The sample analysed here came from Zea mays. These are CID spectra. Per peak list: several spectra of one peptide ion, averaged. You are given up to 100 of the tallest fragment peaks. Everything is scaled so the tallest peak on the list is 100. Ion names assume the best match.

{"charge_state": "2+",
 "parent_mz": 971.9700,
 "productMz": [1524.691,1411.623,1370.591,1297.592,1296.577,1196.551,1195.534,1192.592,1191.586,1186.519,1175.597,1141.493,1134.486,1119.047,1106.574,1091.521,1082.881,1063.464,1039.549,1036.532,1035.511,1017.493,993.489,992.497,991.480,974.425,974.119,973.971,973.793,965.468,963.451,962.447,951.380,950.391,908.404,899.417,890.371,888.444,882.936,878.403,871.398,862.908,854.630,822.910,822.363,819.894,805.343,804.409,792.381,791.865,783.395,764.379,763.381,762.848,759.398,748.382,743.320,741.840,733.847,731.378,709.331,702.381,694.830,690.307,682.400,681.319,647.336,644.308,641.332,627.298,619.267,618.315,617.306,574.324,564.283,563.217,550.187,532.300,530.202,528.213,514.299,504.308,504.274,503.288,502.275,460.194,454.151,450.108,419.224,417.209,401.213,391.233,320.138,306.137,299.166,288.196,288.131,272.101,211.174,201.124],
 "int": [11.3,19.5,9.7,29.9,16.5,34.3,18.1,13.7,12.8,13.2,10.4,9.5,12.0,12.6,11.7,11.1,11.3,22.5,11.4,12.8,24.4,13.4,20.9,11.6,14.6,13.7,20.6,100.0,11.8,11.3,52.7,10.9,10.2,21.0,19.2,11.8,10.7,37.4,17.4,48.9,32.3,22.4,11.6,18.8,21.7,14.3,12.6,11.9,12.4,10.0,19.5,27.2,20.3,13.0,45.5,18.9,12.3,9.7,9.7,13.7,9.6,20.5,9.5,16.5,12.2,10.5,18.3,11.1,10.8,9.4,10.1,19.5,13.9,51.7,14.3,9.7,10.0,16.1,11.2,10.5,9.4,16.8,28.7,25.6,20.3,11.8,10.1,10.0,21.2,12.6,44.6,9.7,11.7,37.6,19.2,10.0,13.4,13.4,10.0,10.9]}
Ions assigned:
y2 +LR	288.196
y4 +SQ	503.288
y5 +A	574.324
y6 +Q	702.381
y7 +G	759.398
y8 +E	888.444
y9 +F	1035.511
y10 +C[Carbamidomethyl]	1195.534
y11 +T	1296.577
y12 +D	1411.623
y13 +L	1524.691
y13(2+)	762.848
y15(2+) +SI	862.908
b3 +AFS	306.137
b4 +I	419.224
b5 +L	532.300
b6 +D	647.336
b7 +T	748.382
b8 +C[Carbamidomethyl]	908.404
y8-17	871.398
y9-18	1017.493
b3-18	288.131
b4-18	401.213
b5-18	514.299
a4	391.233
a5	504.308
prec-17(2+)	963.451
Interpretation: AFSILDTC[Carbamidomethyl]FEGQASQLR
Match probability: 99%
Next best: none in contention
Elemental formula: C84H131N23O28S | Intensity explained: 36% | Residues whose order the peaks leave open: A1-F2, S14-Q15, L16-R17